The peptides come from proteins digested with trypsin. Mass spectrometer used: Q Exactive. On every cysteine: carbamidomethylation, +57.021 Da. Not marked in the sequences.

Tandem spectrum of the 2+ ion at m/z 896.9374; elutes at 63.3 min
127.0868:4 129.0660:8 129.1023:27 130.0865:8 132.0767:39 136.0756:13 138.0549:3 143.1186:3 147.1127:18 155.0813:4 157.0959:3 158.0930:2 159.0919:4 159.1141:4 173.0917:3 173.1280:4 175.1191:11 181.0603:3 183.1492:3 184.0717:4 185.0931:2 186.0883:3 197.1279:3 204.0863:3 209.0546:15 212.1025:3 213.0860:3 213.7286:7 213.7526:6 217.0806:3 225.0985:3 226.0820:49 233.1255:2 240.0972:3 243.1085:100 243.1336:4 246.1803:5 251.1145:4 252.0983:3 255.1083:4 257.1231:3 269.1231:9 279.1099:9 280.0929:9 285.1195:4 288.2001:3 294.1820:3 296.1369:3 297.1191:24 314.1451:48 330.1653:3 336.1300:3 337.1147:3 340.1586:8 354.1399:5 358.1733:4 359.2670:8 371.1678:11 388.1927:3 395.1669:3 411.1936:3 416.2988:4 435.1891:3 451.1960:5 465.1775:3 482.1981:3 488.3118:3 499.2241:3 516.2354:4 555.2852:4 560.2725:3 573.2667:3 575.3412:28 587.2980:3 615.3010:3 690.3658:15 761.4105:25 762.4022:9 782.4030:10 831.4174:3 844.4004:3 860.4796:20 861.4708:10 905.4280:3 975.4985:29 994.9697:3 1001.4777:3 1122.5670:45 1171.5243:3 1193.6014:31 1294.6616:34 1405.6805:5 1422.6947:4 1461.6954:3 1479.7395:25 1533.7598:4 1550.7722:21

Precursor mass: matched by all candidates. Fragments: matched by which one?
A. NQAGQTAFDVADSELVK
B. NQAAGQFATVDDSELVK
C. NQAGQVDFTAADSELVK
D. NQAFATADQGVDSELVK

NQAGQTAFDVADSELVK, candidate A.

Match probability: 99%
Peak identities:
int AG 129.0660
y1-H2O 129.1023
y1-NH3 130.0865
y1 147.1127
int TA-H2O 155.0813
int GQ-CO 158.0930
int TA 173.0917
int GQ 186.0883
int SE 217.0806
b2-H2O 225.0985
b2-NH3 226.0820
b2 243.1085
int EL 243.1336
y2 246.1803
int QAG 257.1231
b3-H2O 296.1369
b3-NH3 297.1191
b3 314.1451
int SEL 330.1653
b4-NH3 354.1399
int AGQT 358.1733
y3 359.2670
b4 371.1678
int TAFD 435.1891
b5-NH3 482.1981
y4 488.3118
b5 499.2241
y5 575.3412
y6 690.3658
y7 761.4105
y16-NH3^2 831.4174
y8 860.4796
y9 975.4985
y10 1122.5670
y11 1193.6014
y12 1294.6616
y13-NH3 1405.6805
y13 1422.6947
y14-H2O 1461.6954
y14 1479.7395
y15-NH3 1533.7598
y15 1550.7722